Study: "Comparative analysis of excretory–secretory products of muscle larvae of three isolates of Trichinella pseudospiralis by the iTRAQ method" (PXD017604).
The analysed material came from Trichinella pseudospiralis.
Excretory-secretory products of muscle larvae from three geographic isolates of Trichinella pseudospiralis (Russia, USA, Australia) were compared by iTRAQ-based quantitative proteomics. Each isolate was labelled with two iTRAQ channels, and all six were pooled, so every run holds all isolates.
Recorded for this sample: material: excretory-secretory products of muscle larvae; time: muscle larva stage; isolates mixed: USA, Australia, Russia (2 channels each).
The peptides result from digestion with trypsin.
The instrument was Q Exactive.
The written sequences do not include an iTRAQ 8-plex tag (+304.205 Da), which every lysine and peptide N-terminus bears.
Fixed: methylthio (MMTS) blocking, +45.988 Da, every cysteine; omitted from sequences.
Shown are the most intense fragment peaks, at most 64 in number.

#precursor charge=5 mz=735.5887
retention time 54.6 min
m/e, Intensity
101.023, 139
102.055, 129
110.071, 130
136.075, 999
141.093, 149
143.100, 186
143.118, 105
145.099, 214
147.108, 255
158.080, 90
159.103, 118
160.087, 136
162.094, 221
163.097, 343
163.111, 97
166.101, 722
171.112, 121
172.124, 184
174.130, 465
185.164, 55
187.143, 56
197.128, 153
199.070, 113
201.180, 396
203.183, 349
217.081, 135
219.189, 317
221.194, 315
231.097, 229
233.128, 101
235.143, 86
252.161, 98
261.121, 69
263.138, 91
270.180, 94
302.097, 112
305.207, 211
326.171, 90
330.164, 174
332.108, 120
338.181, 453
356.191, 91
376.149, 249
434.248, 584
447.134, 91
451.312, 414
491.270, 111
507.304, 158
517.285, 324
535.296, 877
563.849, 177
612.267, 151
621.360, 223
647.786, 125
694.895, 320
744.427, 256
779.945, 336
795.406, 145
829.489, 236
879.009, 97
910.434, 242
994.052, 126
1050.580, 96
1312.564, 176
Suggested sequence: ETPYDTDDAYVITEVVAVFDENKK 0.99
Calculated monoisotopic mass: 3672.9179 Da | Precursor mass error: -2.9 ppm | Intensity explained: 41% | Bonds covered: 13 of 23 | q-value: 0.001 | Precursor neutral mass: 3672.907 Da | Order not fixed by the main ion series: P3-Y4, T6-A9, Y10-I12, T13-E14, E21-K23
Peak identities:
m/z 451.312: y1
m/z 563.849: y4²⁺
m/z 621.360: y5²⁺
m/z 694.895: y6²⁺
m/z 744.427: y7²⁺
m/z 779.945: y8²⁺
m/z 879.009: y10²⁺
m/z 994.052: y12²⁺
m/z 434.248: b1
m/z 535.296: b2
m/z 795.406: b4
m/z 910.434: b5
m/z 1312.564: b9
m/z 517.285: b2-H2O
m/z 507.304: a2
m/z 102.055: imm E
m/z 136.075: imm Y
m/z 305.207: intact tag